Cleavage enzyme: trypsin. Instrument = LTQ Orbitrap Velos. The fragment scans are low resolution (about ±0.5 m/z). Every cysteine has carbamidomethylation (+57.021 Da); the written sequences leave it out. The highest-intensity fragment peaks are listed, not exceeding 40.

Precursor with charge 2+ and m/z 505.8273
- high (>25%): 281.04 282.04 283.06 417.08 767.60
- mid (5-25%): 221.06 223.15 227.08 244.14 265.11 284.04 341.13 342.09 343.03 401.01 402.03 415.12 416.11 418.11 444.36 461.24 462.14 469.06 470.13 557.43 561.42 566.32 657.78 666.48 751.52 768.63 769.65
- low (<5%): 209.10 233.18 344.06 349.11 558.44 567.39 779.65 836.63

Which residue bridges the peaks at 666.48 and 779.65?
Gap 113.17: leucine or isoleucine (L/I), residue mass 113.08.

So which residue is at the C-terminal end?
Arginine, symbol R.

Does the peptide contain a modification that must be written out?
No, nothing to report.

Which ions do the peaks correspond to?
444.36	y4
557.43	y5
767.60	y7
244.14	b2
341.13	b3
567.39	b5
666.48	b6
779.65	b7
836.63	b8
227.08	b2-NH3
751.52	a7
558.44	y5 iso1
768.63	y7 iso1

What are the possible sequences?
  SRPIIVIGR	confident, 99%

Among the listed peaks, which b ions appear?
b2, b3, b5, b6, b7 and b8.

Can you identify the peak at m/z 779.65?
You are looking at b7 at m/z 779.65, which corresponds to the first 7 residues (SRPIIVI), charge 1+.

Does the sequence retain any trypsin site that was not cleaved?
Count: 0.